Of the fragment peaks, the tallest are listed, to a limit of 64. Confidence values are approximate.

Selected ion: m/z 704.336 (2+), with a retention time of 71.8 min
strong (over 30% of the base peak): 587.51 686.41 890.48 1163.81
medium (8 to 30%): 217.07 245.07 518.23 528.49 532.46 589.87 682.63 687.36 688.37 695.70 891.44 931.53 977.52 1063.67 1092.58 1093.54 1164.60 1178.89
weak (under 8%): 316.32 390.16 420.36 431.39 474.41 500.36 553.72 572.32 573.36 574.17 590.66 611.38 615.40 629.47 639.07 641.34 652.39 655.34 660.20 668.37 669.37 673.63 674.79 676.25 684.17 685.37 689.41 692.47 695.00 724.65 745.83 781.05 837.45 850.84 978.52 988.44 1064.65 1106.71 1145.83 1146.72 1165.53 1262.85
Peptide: MIADSPEMIAAMK - almost certain
Modifications: none; Calculated mass: 1406.6608 Da; Intensity explained: 31%; Cleavages seen: 6 of 12; Source protein: Aha1 domain protein (MXAN_2836, Q1D8H6); Organism: Myxococcus xanthus; Observed mass: 1406.657 Da
Labelled peaks:
y4: 420.36
y8: 890.48
y9: 977.52
y10: 1092.58
y11: 1163.81
b2: 245.07
b3: 316.32
b5: 518.23
b6: 615.40
b9: 988.44
b5-H2O: 500.36
a2: 217.07
precursor-H2O++: 695.70
y8 isotope: 891.44
y9 isotope: 978.52
y10 isotope: 1093.54

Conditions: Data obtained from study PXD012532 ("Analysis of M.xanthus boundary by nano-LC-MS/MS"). The biological source of the sample is Myxococcus xanthus DK 1622. Conditions of this sample: strain: DK1622; material: colony cells from interaction zone; medium: CTT agar (1.5%); pairing: wild type with wild type (non-boundary); genotype: wild type. Proteins were proteolysed with trypsin. Data were collected with CID fragmentation on LTQ Orbitrap Velos. Fragment tolerance: 0.5 m/z.